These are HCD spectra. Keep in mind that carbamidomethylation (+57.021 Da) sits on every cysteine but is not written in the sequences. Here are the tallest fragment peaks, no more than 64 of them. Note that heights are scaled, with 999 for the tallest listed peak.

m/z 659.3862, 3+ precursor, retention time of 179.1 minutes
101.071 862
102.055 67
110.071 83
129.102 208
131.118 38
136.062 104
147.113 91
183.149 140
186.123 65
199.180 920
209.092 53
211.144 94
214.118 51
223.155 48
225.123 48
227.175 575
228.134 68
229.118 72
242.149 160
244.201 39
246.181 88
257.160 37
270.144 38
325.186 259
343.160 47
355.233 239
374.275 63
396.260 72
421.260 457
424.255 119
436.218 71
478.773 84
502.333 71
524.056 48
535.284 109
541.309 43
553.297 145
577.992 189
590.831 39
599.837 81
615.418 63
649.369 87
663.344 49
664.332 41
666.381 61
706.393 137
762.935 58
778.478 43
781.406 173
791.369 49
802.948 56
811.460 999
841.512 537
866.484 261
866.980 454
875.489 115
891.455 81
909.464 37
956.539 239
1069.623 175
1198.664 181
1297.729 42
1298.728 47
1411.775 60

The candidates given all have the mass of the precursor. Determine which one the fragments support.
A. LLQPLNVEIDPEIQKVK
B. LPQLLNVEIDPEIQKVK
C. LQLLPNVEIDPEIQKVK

A fits best. Matching b and y ions: 22 for A, 19 for B and 20 for C.

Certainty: 99%
Ions assigned:
m/z 101.07: immonium Q
m/z 102.06: immonium E
m/z 129.10: y1-H2O
m/z 147.11: y1
m/z 183.15: internal-PL-CO
m/z 186.12: internal-NV-CO
m/z 199.18: a2
m/z 211.14: internal-PL
m/z 214.12: internal-NV
m/z 227.18: b2
m/z 228.13: internal-LN
m/z 229.12: internal-VE
m/z 242.15: internal-LQ
m/z 246.18: y2
m/z 257.16: internal-QK
m/z 325.19: internal-PLN
m/z 343.16: internal-NVE
m/z 355.23: b3
m/z 374.28: y3
m/z 421.26: y7^2
m/z 424.26: internal-PLNV
m/z 478.77: y8^2
m/z 502.33: y4
m/z 541.31: y14^3
m/z 553.30: internal-PLNVE
m/z 590.83: y10-H2O^2
m/z 599.84: y10^2
m/z 615.42: y5
m/z 649.37: y11^2
m/z 666.38: internal-PLNVEI
m/z 706.39: y12^2
m/z 762.94: y13^2
m/z 778.48: b7
m/z 802.95: y14-NH3^2
m/z 811.46: y14^2
m/z 841.51: y7
m/z 866.48: y15-H2O^2
m/z 866.98: y15-NH3^2
m/z 875.49: y15^2
m/z 956.54: y8
m/z 1069.62: y9
m/z 1198.66: y10
m/z 1297.73: y11
m/z 1298.73: y11 isotope
m/z 1411.78: y12